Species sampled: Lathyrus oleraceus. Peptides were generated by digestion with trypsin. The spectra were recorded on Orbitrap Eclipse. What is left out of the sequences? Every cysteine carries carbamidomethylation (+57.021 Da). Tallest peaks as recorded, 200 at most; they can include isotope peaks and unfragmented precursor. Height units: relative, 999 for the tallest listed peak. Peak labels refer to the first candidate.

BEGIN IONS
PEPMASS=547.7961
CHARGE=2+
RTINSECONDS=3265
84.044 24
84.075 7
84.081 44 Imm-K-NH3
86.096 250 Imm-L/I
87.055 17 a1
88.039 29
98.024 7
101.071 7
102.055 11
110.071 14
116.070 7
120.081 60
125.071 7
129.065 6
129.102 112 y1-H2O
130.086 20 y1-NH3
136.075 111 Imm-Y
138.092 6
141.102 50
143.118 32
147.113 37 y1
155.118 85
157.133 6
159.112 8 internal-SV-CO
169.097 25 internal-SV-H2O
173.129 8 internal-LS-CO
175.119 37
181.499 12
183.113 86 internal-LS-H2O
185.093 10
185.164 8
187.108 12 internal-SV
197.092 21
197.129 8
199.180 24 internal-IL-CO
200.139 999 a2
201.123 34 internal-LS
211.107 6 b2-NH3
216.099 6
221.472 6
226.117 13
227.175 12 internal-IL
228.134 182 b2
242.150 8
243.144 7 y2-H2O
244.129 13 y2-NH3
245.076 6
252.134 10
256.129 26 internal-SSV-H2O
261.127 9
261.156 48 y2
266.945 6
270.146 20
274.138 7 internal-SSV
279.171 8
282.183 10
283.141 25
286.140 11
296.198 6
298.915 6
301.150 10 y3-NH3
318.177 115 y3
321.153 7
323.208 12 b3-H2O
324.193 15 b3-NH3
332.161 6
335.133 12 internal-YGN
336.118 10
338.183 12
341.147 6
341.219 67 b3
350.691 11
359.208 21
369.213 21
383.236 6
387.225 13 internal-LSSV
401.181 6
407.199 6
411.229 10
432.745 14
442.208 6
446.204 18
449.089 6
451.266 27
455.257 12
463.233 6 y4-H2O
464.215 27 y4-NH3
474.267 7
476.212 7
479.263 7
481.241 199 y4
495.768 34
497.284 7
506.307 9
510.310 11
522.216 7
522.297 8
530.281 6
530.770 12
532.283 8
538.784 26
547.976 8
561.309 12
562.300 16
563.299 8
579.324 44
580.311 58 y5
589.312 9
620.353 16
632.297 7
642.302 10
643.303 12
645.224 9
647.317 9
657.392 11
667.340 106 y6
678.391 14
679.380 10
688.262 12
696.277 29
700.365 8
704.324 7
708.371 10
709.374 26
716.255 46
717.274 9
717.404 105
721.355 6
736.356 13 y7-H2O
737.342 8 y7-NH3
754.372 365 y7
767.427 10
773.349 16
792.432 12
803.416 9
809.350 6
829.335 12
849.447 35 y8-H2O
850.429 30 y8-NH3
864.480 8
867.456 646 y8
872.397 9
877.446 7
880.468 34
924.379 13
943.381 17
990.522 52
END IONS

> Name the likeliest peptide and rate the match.
NILSSVYGNK
Conf.: 99%
Other contenders: none